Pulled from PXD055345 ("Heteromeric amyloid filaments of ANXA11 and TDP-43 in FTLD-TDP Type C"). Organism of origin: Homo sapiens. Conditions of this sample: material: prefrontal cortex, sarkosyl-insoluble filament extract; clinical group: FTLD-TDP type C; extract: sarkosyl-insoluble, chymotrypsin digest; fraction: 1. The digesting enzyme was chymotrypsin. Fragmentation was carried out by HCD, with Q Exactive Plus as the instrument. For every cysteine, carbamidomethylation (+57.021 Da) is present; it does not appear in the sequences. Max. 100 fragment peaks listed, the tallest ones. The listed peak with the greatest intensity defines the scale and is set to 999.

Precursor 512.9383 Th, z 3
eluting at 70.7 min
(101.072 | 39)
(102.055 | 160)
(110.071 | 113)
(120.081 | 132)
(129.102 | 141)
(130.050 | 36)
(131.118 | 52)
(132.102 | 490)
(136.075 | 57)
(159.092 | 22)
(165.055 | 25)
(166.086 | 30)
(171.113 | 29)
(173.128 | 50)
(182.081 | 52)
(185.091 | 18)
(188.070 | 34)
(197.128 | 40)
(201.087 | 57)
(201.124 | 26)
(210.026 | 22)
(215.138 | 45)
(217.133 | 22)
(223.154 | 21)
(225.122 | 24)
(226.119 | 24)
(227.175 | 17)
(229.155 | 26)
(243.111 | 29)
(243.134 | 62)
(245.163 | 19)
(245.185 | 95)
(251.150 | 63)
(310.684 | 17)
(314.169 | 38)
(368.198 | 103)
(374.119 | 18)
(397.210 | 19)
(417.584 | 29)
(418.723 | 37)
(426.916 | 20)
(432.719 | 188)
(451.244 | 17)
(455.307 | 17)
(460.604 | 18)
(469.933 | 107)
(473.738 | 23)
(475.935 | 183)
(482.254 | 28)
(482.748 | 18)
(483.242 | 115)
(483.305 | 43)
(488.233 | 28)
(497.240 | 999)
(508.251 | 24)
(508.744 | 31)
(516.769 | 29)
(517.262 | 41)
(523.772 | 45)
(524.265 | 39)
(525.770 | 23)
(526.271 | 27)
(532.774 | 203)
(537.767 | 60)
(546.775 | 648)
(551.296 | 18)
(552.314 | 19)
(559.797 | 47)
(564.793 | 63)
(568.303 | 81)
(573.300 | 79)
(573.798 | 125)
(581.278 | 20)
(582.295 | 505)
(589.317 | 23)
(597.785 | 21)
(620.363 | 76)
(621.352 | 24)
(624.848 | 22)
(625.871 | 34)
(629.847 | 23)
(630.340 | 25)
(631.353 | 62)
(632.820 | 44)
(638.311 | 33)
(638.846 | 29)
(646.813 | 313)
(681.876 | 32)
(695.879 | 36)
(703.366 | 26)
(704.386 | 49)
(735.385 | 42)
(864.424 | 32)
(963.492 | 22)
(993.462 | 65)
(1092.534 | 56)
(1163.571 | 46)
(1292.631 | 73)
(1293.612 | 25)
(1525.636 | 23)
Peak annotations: immonium Q at 101.07, immonium E at 102.06, immonium H at 110.07, b2-NH3++ at 120.08, y1 at 132.10, int VA at 171.11, int AE at 201.09, int EL-CO at 215.14, int EL-H2O at 225.12, y2-H2O at 227.18, int EL at 243.13, y2 at 245.19, b5++ at 310.68, int AEL at 314.17, b6++ at 368.20, int DEE at 374.12, b7++ at 432.72, a4 at 455.31, b4 at 483.31, b8-H2O++ at 488.23, b8++ at 497.24, b9-H2O++ at 537.77, b9++ at 546.78, b10++ at 582.30, b5 at 620.36, b11-NH3++ at 638.31, b11++ at 646.81, b12++ at 703.37, b6 at 735.39, b7 at 864.42, b8 at 993.46, b9 at 1092.53, b10 at 1163.57, b11 at 1292.63
Ranking:
1. VRQVHDEEVAELL: confident, 99%
PTMs: none | Molecular formula: C66H109N19O23 | Calculated monoisotopic mass: 1535.7944 Da | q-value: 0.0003 | From protein: Alpha-internexin (INA, Q16352) | Location: 227-239 | Neutral mass: 1535.793 Da